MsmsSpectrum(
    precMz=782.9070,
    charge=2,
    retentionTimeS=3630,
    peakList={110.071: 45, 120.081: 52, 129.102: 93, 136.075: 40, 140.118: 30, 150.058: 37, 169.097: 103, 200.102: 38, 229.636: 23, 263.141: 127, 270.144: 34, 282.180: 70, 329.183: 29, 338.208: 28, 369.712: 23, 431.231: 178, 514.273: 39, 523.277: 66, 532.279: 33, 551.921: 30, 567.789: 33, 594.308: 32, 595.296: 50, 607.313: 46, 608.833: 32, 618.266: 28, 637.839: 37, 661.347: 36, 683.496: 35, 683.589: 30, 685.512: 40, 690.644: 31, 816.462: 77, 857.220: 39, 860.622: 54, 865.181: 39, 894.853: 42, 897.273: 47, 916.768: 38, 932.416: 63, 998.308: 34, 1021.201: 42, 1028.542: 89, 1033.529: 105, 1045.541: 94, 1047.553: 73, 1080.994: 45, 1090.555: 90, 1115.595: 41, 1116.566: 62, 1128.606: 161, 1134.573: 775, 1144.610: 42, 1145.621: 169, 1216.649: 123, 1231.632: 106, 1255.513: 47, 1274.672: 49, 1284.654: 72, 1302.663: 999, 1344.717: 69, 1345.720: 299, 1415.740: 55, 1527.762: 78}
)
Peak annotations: 136.075 is imm Y, 150.058 is y1, 169.097 is internal PA, 263.141 is y2, 270.144 is internal TPA, 282.180 is internal PAI, 431.231 is y4, 514.273 is y5-H2O, 532.279 is y5, 567.789 is b10^2, 607.313 is b11-H2O^2, 1033.529 is b9, 1116.566 is b10-H2O, 1134.573 is b10, 1144.610 is y10, 1231.632 is b11, 1274.672 is a12, 1284.654 is b12-H2O, 1302.663 is b12, 1415.740 is b13
Best candidate: IGSYIERDVTPAIM
Reliability: high
Modified residues: none | Formula: C69H113N17O22S | Calculated mass: 1563.7967 Da | Precursor mass error: +1.8 ppm | Explained intensity: 53% | Neutral mass: 1563.799 Da | Stretches of unproven order: I1-Y4, I5-V9

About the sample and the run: Derived from Bos taurus. Immunopeptidomics of Theileria parva-infected bovine lymphocyte cell lines with defined BoLA genotypes, to identify parasite peptides presented by BoLA-I and BoLA-DR as candidate T-cell antigens. These runs hold BoLA-DR (ILA-21) eluted peptides from individual cell lines, split into pooled odd and even HPLC fractions. Was there a digestion step? No, the peptides were measured without protease treatment.